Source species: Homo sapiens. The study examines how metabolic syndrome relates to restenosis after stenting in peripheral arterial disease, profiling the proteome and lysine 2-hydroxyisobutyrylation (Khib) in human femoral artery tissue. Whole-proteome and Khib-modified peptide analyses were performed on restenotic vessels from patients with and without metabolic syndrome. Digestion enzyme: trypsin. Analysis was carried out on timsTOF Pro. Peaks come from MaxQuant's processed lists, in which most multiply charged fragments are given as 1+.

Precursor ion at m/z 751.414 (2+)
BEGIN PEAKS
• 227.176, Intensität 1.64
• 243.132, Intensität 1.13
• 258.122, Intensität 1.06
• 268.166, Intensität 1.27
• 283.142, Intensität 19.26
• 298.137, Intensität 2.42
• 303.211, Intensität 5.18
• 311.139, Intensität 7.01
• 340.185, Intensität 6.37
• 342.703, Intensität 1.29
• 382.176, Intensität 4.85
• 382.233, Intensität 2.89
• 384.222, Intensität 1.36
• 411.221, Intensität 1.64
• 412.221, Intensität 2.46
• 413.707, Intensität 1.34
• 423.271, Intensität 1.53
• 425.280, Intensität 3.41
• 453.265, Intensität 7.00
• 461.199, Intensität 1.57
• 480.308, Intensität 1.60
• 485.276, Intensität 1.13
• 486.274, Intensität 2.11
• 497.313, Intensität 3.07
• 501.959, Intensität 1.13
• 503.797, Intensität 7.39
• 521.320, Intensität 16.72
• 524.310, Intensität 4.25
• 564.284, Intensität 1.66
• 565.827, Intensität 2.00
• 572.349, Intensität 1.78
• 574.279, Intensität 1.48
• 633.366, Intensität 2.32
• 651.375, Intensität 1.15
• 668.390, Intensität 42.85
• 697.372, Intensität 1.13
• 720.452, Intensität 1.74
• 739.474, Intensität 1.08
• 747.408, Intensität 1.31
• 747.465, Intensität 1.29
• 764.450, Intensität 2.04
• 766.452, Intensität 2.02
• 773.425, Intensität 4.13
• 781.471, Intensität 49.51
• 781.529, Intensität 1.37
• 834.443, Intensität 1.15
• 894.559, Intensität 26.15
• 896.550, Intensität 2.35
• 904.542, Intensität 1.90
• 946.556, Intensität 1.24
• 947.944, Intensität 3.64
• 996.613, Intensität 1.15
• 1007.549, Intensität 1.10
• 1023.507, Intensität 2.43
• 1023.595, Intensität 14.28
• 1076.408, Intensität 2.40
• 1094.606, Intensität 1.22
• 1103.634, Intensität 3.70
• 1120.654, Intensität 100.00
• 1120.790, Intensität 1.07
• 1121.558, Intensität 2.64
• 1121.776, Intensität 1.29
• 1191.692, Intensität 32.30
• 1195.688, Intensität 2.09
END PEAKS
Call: FYAPELLFFAKR
Conf.: almost certain
Other candidates: none
Formula: C76H108N16O16; Matched intensity: 80%; Bonds covered: 8 of 11; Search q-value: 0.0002; Neutral mass: 1500.813 Da
Assigned peaks:
BEGIN PEAKS
• 227.176, Intensität 1.64 "internal LL"
• 243.132, Intensität 1.13 "internal EL"
• 258.122, Intensität 1.06 "unassigned"
• 268.166, Intensität 1.27 "unassigned"
• 283.142, Intensität 19.26 "a2"
• 298.137, Intensität 2.42 "internal APE"
• 303.211, Intensität 5.18 "y2"
• 311.139, Intensität 7.01 "b2"
• 340.185, Intensität 6.37 "internal PEL"
• 342.703, Intensität 1.29 "unassigned"
• 382.176, Intensität 4.85 "b3"
• 382.233, Intensität 2.89 "unassigned"
• 384.222, Intensität 1.36 "unassigned"
• 411.221, Intensität 1.64 "internal APEL"
• 412.221, Intensität 2.46 "unassigned"
• 413.707, Intensität 1.34 "unassigned"
• 423.271, Intensität 1.53 "unassigned"
• 425.280, Intensität 3.41 "unassigned"
• 453.265, Intensität 7.00 "unassigned"
• 461.199, Intensität 1.57 "unassigned"
• 480.308, Intensität 1.60 "unassigned"
• 485.276, Intensität 1.13 "unassigned"
• 486.274, Intensität 2.11 "unassigned"
• 497.313, Intensität 3.07 "unassigned"
• 501.959, Intensität 1.13 "unassigned"
• 503.797, Intensität 7.39 "y8-NH3²⁺"
• 521.320, Intensität 16.72 "y4"
• 524.310, Intensität 4.25 "unassigned"
• 564.284, Intensität 1.66 "unassigned"
• 565.827, Intensität 2.00 "unassigned"
• 572.349, Intensität 1.78 "unassigned"
• 574.279, Intensität 1.48 "unassigned"
• 633.366, Intensität 2.32 "unassigned"
• 651.375, Intensität 1.15 "unassigned"
• 668.390, Intensität 42.85 "y5"
• 697.372, Intensität 1.13 "unassigned"
• 720.452, Intensität 1.74 "unassigned"
• 739.474, Intensität 1.08 "unassigned"
• 747.408, Intensität 1.31 "internal PELLFF"
• 747.465, Intensität 1.29 "unassigned"
• 764.450, Intensität 2.04 "y6-NH3"
• 766.452, Intensität 2.02 "unassigned"
• 773.425, Intensität 4.13 "unassigned"
• 781.471, Intensität 49.51 "y6"
• 781.529, Intensität 1.37 "unassigned"
• 834.443, Intensität 1.15 "b7"
• 894.559, Intensität 26.15 "y7"
• 896.550, Intensität 2.35 "unassigned"
• 904.542, Intensität 1.90 "unassigned"
• 946.556, Intensität 1.24 "unassigned"
• 947.944, Intensität 3.64 "unassigned"
• 996.613, Intensität 1.15 "unassigned"
• 1007.549, Intensität 1.10 "unassigned"
• 1023.507, Intensität 2.43 "unassigned"
• 1023.595, Intensität 14.28 "y8"
• 1076.408, Intensität 2.40 "unassigned"
• 1094.606, Intensität 1.22 "unassigned"
• 1103.634, Intensität 3.70 "y9-NH3"
• 1120.654, Intensität 100.00 "y9"
• 1120.790, Intensität 1.07 "unassigned"
• 1121.558, Intensität 2.64 "unassigned"
• 1121.776, Intensität 1.29 "unassigned"
• 1191.692, Intensität 32.30 "y10"
• 1195.688, Intensität 2.09 "unassigned"
END PEAKS